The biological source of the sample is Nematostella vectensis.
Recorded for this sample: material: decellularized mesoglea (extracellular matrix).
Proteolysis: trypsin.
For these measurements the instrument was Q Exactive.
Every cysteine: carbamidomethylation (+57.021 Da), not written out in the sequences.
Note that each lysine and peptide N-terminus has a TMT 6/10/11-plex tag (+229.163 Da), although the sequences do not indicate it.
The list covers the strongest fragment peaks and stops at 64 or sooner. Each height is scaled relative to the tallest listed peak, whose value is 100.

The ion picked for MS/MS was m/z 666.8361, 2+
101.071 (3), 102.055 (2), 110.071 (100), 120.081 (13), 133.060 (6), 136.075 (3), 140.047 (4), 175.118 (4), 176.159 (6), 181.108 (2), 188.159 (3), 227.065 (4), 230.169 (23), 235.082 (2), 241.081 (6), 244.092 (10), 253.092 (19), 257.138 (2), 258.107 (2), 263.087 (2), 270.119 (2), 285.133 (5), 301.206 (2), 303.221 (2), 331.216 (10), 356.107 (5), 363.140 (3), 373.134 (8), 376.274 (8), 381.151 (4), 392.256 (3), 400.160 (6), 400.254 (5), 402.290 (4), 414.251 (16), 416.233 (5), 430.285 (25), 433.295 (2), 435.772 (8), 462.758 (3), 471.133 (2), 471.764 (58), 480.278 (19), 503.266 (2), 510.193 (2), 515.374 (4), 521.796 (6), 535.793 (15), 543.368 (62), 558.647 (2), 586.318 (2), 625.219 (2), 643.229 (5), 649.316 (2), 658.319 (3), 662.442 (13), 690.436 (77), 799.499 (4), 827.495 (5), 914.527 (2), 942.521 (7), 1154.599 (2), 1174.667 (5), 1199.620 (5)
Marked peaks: y2 = 263.087 | y5 = 643.229 | b1 = 331.216 | b2 = 430.285 | b3 = 543.368 | b4 = 690.436 | b5 = 827.495 | b5^2 = 414.251 | b6 = 942.521 | b6^2 = 471.764 | b7^2 = 535.793 | b8 = 1199.620 | y3-H2O = 373.134 | y5-H2O = 625.219 | b6-H2O^2 = 462.758 | a1 = 303.221 | a2 = 402.290 | a3 = 515.374 | a4 = 662.442 | a5 = 799.499 | a6 = 914.527 | precursor-NH3^2 = 658.319 | internal-DQ = 244.092 | internal-HD = 253.092 | internal-FH-CO = 257.138 | internal-QE = 258.107 | internal-FH = 285.133 | internal-HDQ = 381.151 | internal-FHD = 400.160 | internal-HDQE = 510.193 | immonium Q = 101.071 | immonium E = 102.055 | immonium H = 110.071 | immonium F = 120.081 | tag ion = 230.169
Possible sequences:
#1 TVLFHDQED | 99%
Monoisotopic mass: 1331.6560 Da; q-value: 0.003; Protein: Uncharacterized protein (NEMVEDRAFT_v1g238064, A7RGF1); Taxon: Nematostella vectensis; Neutral mass: 1331.658 Da; Peptide ends: one end was not made by the enzyme; Order not shown by the fragments: none